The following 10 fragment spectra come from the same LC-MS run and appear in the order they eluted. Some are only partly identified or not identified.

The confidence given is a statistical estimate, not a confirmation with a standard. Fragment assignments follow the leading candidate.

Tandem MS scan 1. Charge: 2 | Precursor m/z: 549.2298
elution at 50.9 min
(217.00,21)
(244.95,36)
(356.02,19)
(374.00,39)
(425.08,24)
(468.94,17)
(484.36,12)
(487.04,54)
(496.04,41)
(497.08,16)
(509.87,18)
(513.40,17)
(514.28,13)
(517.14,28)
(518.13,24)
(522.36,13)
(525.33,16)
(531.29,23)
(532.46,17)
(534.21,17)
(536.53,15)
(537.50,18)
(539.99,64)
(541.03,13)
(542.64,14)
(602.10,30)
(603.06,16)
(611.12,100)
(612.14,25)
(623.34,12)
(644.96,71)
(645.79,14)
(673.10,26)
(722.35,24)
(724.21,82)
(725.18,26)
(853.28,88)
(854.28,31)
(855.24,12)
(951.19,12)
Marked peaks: 425.08 y3 +MM[+15.9949]K | 496.04 y4 +A | 611.12 y5 +D | 724.21 y6 +L | 853.28 y7 +E | 244.95 b2 +N[+0.9840]E | 374.00 b3 +E | 487.04 b4 +L | 602.10 b5 +D | 673.10 b6 +A | 951.19 b8 +MM[+15.9949] | 356.02 b3-H2O | 217.00 a2 | 539.99 prec-H2O 2+ | 497.08 y4 isotope | 603.06 b5 isotope | 612.14 y5 isotope | 725.18 y6 isotope | 854.28 y7 isotope
Possible identities: {"N[+0.9840]EELDAMM[+15.9949]K": "60%", "N[+0.9840]EELDAM[+15.9949]MK": "35%"}

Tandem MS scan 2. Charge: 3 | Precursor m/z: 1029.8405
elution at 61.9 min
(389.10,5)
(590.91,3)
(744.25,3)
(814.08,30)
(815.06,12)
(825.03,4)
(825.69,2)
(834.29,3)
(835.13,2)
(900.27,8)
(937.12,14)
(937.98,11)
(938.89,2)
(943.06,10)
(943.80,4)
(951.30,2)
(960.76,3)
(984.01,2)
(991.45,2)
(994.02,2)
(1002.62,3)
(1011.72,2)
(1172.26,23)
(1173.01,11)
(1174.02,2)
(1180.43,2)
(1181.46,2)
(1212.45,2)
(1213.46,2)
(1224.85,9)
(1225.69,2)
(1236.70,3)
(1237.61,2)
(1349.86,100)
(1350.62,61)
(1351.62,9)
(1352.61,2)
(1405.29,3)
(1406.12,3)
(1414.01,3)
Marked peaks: 590.91 y10 2+ | 1172.26 y20 2+ | 1236.70 y21 2+ +E | 1349.86 y23 2+ +PE | 900.27 y23 3+ | 1414.01 y24 2+ +Q | 943.06 y24 3+ | 389.10 b3 +FIQ | 744.25 b6 +PEE | 937.12 y24-H2O 3+ or y24-NH3 3+
Possible identities: {"FIQPEEPELEPEPEEIPVQEPEPEKK at M+1": "85%"}

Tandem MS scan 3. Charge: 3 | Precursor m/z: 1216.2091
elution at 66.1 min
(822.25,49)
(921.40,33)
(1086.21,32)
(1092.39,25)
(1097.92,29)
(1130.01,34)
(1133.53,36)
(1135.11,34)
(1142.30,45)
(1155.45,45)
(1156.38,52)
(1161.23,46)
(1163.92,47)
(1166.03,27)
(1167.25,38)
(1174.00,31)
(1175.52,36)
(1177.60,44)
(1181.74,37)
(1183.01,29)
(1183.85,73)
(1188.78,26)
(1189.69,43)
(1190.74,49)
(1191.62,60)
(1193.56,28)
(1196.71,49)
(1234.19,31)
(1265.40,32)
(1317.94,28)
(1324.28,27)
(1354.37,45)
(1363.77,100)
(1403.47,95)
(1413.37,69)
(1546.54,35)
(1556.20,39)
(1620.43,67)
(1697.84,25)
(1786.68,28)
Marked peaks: 822.25 y8 | 921.40 y9 +V | 1265.40 y12 +TNE | 1786.68 b16 | 1155.45 b20 2+ | 1697.84 b31-H2O 2+
Possible identities: {"THTLTVMTDEQEDEGVYTC[+57.0215]VATNEVGEVESSSK at M+1": "50%", "THTLTVMTDEQEDEGVYTC[+57.0215]VATN[+0.9840]EVGEVESSSK": "5%"}

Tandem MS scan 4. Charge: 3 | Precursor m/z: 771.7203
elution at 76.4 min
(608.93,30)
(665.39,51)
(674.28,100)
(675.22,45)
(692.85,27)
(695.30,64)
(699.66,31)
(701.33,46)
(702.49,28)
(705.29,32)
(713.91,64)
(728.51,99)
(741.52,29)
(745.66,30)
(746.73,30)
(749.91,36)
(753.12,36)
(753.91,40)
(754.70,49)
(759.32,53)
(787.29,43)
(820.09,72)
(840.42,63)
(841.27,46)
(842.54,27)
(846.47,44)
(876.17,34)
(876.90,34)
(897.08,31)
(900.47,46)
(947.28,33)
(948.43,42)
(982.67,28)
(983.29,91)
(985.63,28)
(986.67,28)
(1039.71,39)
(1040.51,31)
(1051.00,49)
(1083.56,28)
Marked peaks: nothing assigned
Possible identities: unassigned

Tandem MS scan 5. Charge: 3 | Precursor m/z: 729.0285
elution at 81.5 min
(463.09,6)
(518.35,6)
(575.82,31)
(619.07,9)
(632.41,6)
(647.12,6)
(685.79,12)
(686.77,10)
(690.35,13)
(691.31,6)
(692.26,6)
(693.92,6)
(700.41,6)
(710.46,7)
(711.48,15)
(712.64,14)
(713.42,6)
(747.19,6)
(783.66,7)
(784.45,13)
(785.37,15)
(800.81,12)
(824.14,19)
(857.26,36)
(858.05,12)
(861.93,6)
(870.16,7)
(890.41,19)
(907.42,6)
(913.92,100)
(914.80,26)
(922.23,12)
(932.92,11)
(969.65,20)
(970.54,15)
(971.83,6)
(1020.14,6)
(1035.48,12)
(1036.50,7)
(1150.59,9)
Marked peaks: 463.09 y4 | 1150.59 y10 | 575.82 y10 2+ | 1035.48 b8 | 861.93 b14 2+ | 747.19 a6 | 922.23 y8 or b7 | 1036.50 b8 isotope
Possible identities: {"KIEFEQFLPMM[+15.9949]QAISNN[+0.9840]K": "30%", "KIEFEQFLPMM[+15.9949]QAISN[+0.9840]NK": "20%", "KIEFEQFLPM[+15.9949]MQAISN[+0.9840]NK": "15%"}

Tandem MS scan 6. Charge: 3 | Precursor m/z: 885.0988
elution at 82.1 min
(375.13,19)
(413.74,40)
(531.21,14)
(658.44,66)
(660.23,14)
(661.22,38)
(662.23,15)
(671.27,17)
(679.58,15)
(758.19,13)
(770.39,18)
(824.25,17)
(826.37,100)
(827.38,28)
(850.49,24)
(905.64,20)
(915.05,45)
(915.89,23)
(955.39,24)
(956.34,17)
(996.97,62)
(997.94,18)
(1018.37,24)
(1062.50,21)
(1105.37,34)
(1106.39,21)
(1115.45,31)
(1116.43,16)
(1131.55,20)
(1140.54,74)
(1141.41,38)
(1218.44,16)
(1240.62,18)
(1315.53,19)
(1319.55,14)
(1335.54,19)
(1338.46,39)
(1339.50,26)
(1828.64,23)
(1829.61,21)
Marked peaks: 671.27 y6 | 1018.37 y9 +CDE | 1105.37 y10 +S | 1218.44 y11 +L | 1315.53 y12 +P | 658.44 y12 2+ | 915.05 y16 2+ | 996.97 y17 2+ +Y | 661.22 b5 | 824.25 b6 +Y | 1338.46 b10 | 662.23 b5 isotope | 1106.39 y10 isotope | 1339.50 b10 isotope
Possible identities: {"YVWLVYEQEQPLSCDEPILSNK": "90%"}

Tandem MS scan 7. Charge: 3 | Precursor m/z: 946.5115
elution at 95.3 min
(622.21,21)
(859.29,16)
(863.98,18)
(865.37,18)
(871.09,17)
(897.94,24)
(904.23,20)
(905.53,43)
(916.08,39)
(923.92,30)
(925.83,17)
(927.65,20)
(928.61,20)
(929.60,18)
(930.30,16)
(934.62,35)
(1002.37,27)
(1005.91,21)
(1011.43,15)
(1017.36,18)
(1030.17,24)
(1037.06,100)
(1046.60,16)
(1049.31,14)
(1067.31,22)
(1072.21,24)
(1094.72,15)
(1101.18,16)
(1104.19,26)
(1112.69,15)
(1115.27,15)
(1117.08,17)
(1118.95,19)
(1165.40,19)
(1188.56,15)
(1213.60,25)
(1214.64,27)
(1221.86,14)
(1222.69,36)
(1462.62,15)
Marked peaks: nothing assigned
Possible identities: unassigned

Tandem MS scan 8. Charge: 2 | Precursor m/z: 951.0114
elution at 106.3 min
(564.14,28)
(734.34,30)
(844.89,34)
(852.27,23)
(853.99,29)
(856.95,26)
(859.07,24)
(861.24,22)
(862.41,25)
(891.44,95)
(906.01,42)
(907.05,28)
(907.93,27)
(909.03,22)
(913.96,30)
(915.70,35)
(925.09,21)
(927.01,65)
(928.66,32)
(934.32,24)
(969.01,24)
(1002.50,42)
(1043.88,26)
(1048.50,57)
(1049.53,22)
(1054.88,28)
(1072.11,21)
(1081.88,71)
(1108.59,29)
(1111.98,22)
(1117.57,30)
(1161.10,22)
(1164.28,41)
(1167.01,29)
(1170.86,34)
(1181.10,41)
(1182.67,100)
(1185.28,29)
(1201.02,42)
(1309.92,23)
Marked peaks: nothing assigned
Possible identities: no peptide assigned

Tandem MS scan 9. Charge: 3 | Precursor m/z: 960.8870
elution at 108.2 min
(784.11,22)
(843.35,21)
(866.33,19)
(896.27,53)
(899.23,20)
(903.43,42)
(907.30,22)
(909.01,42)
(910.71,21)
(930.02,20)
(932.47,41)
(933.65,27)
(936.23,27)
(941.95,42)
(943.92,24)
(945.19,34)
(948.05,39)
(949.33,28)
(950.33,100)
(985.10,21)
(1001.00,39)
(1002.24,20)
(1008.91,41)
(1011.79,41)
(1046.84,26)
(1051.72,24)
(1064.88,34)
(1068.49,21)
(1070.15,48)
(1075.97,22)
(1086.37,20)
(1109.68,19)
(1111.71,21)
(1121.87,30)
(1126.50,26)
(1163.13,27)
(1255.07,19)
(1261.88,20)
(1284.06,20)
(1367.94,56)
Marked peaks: 1109.68 y10 | 936.23 b17 2+ | 1068.49 b19 2+ +TY | 1261.88 b23 2+ | 1367.94 b25 2+ +LV
Possible identities: {"RLILTGFPQTTLAVLFVTYCGVQLVK": "25%"}

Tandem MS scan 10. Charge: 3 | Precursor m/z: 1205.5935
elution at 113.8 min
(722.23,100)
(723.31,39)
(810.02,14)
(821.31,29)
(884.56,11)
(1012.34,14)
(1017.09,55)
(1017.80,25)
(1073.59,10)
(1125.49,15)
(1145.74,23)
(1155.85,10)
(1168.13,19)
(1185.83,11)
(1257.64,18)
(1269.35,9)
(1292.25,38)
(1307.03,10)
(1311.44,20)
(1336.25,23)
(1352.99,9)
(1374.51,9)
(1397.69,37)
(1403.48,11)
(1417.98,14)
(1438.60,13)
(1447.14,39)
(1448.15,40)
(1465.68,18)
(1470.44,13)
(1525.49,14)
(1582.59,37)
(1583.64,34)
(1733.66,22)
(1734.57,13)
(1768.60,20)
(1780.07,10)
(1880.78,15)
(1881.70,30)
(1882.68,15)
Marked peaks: 722.23 y5 | 821.31 y6 +V | 810.02 y13 2+ | 1733.66 y14 +D | 1017.09 y16 2+ +WI | 1073.59 y17 2+ +I | 1336.25 y22 2+ | 1269.35 b12 | 1582.59 b15 +SII | 1768.60 b16 +W | 1881.70 b17 +I | 1397.69 b25 2+ | 1447.14 b26 2+ +V | 1438.60 b26-H2O 2+ or b26-NH3 2+ | 723.31 y5 isotope | 1583.64 b15 isotope | 1734.57 y14 isotope | 1882.68 b17 isotope
Possible identities: {"AVAQDN[+0.9840]TENPDLSIIWIDPDDFPLLVPYWEK": "35%", "AVAQDNTEN[+0.9840]PDLSIIWIDPDDFPLLVPYWEK": "35%", "AVAQ[+0.9840]DNTENPDLSIIWIDPDDFPLLVPYWEK": "20%"}

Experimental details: Protease: trypsin. The fragmentation method was CID. Fragments were measured at unit resolution, so match them within 0.5 m/z.